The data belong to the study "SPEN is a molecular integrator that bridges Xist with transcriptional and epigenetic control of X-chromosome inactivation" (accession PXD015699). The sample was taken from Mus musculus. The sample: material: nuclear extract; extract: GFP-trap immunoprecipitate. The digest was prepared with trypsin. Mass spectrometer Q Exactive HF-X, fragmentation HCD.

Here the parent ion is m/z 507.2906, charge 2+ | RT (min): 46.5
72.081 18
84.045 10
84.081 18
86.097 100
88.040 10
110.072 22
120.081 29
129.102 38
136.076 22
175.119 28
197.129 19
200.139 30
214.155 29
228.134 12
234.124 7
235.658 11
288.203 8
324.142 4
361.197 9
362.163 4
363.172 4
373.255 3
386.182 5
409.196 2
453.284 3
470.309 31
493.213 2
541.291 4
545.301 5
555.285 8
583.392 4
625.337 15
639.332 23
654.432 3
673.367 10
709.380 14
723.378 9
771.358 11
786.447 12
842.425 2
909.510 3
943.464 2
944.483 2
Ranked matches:
  NLLQQELR (confidence 98%)
Modified residues: none | Error: +0.1 ppm | Share of listed intensity explained: 36% | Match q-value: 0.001 | Protein's organism: Mus musculus | Observed mass: 1012.567 Da
Fragment assignments:
  84.045 E-H2O immonium
  86.097 L/I immonium
  175.119 y1
  200.139 a2
  228.134 b2
  288.203 y2
  545.301 y4
  673.367 y5
  786.447 y6
Likely also present: REAEPAAREVPAPALPVVR [z=4] - y3 373.255, y4 470.309, y5 583.392, y6 654.432